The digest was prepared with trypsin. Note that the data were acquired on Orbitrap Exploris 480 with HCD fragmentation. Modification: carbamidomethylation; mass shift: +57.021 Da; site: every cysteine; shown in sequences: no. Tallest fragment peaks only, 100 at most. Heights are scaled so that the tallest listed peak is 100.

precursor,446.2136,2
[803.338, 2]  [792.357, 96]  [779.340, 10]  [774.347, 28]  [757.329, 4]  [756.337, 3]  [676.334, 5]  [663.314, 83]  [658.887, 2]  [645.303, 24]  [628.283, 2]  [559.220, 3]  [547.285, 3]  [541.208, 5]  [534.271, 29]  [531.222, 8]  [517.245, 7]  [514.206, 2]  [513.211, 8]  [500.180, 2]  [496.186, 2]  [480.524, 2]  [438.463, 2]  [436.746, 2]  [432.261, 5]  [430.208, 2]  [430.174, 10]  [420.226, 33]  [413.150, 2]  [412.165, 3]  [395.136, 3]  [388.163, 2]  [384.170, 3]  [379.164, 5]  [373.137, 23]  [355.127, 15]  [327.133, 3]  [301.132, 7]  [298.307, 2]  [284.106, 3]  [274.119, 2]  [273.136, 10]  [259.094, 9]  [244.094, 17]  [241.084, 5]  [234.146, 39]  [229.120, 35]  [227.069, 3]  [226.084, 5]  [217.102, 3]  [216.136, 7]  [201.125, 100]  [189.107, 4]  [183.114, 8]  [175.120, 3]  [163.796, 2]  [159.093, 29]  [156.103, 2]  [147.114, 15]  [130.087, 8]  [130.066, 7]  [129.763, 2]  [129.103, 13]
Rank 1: VEENWSK
ID confidence: firm
PTMs: none
Chemical formula: C39H58N10O14
Precursor error: -0.8 ppm
Matched intensity: 84%
Cleavages seen: 6 of 6
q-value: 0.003
Observed mass: 890.413 Da
Termini: one end was not made by the enzyme
Fragment assignments: 147.114: y1 +K; 234.146: y2 +S; 420.226: y3 +W; 534.271: y4 +N; 663.314: y5 +E; 792.357: y6 +E; 229.120: b2 +VE; 129.103: y1-H2O; 130.087: y1-NH3; 216.136: y2-H2O; 517.245: y4-NH3; 645.303: y5-H2O; 774.347: y6-H2O; 201.125: a2; 226.084: internal EN-H2O; 241.084: internal EE-H2O; 244.094: internal EN; 259.094: internal EE; 273.136: internal NW-CO; 274.119: internal WS; 301.132: internal NW; 355.127: internal EEN-H2O; 373.137: internal EEN; 388.163: internal NWS; 412.165: internal ENW-H2O; 430.174: internal ENW; 559.220: internal EENW; 159.093: imm. W